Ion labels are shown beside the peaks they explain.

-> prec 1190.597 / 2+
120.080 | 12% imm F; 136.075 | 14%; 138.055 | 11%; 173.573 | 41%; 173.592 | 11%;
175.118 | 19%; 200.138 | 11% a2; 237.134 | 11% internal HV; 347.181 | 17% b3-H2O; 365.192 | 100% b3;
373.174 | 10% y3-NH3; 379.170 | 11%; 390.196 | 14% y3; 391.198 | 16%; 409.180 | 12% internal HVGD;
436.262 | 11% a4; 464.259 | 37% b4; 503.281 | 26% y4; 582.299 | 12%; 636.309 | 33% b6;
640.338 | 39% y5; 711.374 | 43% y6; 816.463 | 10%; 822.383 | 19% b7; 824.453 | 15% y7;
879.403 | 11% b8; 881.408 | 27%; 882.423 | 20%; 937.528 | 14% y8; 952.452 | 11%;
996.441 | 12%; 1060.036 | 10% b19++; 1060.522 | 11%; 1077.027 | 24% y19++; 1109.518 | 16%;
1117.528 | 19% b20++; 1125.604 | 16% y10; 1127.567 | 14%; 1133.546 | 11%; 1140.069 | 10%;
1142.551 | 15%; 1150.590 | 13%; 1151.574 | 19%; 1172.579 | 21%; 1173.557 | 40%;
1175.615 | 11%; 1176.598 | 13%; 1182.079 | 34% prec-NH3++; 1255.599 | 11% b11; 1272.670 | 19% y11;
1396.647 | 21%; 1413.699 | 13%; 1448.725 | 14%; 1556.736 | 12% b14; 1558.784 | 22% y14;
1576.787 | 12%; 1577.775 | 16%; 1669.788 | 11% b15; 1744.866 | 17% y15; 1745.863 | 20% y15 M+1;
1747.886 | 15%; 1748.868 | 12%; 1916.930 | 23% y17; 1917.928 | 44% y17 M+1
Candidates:
1. LNHVGDWGTQFGMLIAHLQDK	secure, 99%
Mods: none; Molecular formula: C107H162N30O30S; Calculated mass: 2379.1794 Da; Share of listed intensity explained: 58%; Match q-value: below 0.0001

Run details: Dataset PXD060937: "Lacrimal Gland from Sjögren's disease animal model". Species: Mus musculus. Sample details: material: lacrimal gland; strain: NOR/LtJ (NOD-derived); health: Sjögren's disease model (dry eye); time: 38 weeks of age; extract: urea lysate, S-Trap tryptic digest. Enzyme used for proteolysis: trypsin. MS2 spectra: HCD, acquired on Orbitrap Fusion ETD.